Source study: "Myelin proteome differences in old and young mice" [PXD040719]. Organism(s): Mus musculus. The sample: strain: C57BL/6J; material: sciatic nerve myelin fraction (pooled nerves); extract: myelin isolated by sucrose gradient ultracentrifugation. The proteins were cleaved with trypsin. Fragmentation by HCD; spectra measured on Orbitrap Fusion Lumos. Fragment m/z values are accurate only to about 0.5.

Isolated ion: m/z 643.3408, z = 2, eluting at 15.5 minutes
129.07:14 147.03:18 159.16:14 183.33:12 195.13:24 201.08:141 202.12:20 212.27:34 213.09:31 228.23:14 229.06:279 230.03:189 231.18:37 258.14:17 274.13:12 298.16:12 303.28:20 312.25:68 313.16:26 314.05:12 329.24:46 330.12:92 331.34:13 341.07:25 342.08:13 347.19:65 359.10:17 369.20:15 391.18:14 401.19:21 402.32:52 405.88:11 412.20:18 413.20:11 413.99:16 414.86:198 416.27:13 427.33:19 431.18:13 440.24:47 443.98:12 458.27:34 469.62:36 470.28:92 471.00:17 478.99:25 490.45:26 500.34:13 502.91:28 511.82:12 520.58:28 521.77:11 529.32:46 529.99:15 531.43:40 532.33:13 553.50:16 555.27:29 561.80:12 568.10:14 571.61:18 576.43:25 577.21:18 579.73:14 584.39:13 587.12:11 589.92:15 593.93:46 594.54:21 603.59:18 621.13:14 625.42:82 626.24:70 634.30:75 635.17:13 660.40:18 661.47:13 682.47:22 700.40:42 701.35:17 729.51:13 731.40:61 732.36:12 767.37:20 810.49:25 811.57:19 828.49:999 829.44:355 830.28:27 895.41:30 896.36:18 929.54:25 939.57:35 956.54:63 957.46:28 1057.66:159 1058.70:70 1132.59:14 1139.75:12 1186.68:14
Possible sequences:
* VETQPAEEVRK (confidence 99%)
Formula: C54H92N16O20; Calculated monoisotopic mass: 1284.6674 Da; Bond coverage: 7 of 10; Protein match: Band 4.1-like protein 2 (Epb41l2, O70318); Position in protein: 154-164; Species: Mus musculus; Observed mass: 1284.667 Da
Marked peaks:
402.32 → y3
531.43 → y4
731.40 → y6
828.49 → y7
414.86 → y7^2
956.54 → y8
478.99 → y8^2
1057.66 → y9
529.32 → y9^2
593.93 → y10^2
229.06 → b2
330.12 → b3
458.27 → b4
555.27 → b5
810.49 → y7-H2O
939.57 → y8-NH3
312.25 → b3-H2O
440.24 → b4-H2O
201.08 → a2
532.33 → y4 isotope
732.36 → y6 isotope
829.44 → y7 isotope
957.46 → y8 isotope
1058.70 → y9 isotope